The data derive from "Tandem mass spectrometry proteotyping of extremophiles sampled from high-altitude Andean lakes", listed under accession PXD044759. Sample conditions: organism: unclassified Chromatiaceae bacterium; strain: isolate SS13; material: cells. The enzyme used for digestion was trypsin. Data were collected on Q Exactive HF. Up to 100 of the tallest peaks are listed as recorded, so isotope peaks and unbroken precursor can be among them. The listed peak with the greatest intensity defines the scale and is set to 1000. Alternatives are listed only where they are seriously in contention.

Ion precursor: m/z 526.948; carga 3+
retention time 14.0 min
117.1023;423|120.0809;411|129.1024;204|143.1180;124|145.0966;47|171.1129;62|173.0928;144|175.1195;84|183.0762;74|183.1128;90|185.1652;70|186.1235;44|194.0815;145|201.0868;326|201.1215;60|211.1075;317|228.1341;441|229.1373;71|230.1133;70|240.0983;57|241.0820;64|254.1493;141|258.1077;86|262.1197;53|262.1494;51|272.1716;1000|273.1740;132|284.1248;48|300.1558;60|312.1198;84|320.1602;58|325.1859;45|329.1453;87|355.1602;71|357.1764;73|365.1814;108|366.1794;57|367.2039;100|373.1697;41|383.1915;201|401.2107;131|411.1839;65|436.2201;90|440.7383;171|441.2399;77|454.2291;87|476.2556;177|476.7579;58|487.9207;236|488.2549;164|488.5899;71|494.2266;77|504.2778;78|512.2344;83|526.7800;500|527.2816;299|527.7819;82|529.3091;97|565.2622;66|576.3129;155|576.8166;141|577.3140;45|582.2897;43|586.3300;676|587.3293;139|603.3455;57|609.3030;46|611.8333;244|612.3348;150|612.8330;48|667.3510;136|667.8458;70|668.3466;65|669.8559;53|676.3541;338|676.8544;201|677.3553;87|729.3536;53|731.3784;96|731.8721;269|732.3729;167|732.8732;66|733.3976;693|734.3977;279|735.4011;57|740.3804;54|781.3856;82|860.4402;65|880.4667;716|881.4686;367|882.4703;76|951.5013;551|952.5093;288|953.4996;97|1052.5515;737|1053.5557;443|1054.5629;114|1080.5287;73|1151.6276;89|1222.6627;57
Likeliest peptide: VQEAVTAFFGKEPR (0.99)
Mods: none; Calculated monoisotopic mass: 1577.8202 Da; Cleavages seen: 13 of 13; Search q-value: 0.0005; Precursor neutral mass: 1577.822 Da; Residues whose order the peaks leave open: none
Fragment matches: 120.0809 [F immonium], 143.1180 [internal AV-28], 145.0966 [internal TA-28], 171.1129 [internal AV], 173.0928 [internal TA], 175.1195 [y1], 183.0762 [internal EA-18], 183.1128 [internal VT-18], 186.1235 [internal GK], 201.0868 [internal EA], 201.1215 [internal VT], 211.1075 [b2-17], 228.1341 [b2], 229.1373 [b2 M+1], 230.1133 [internal QE-28], 240.0983 [internal QE-18], 258.1077 [internal QE], 272.1716 [y2], 273.1740 [y2 M+1], 300.1558 [internal EAV], 320.1602 [internal TAF], 329.1453 [internal QEA], 357.1764 [b3], 366.1794 [internal AFF], 367.2039 [y6^2+], 401.2107 [y3], 411.1839 [b4-17], 440.7383 [y7^2+], 441.2399 [y7^2+ M+1], 476.2556 [y8^2+], 476.7579 [y8^2+ M+1], 529.3091 [y4], 576.3129 [y10^2+], 576.8166 [y10^2+ M+1], 577.3140 [y10^2+ M+2], 586.3300 [y5], 587.3293 [y5 M+1], 611.8333 [y11^2+], 612.3348 [y11^2+ M+1], 612.8330 [y11^2+ M+2], 667.3510 [y12-18^2+], 676.3541 [y12^2+], 676.8544 [y12^2+ M+1], 677.3553 [y12^2+ M+2], 731.3784 [y13-18^2+], 731.8721 [y13-17^2+], 732.3729 [y13-17^2+ M+1], 732.8732 [y13-17^2+ M+2], 733.3976 [y6], 734.3977 [y6 M+1], 735.4011 [y6 M+2], 740.3804 [y13^2+], 880.4667 [y7], 881.4686 [y7 M+1], 882.4703 [y7 M+2], 951.5013 [y8], 952.5093 [y8 M+1], 1052.5515 [y9], 1053.5557 [y9 M+1], 1054.5629 [y9 M+2], 1151.6276 [y10], 1222.6627 [y11]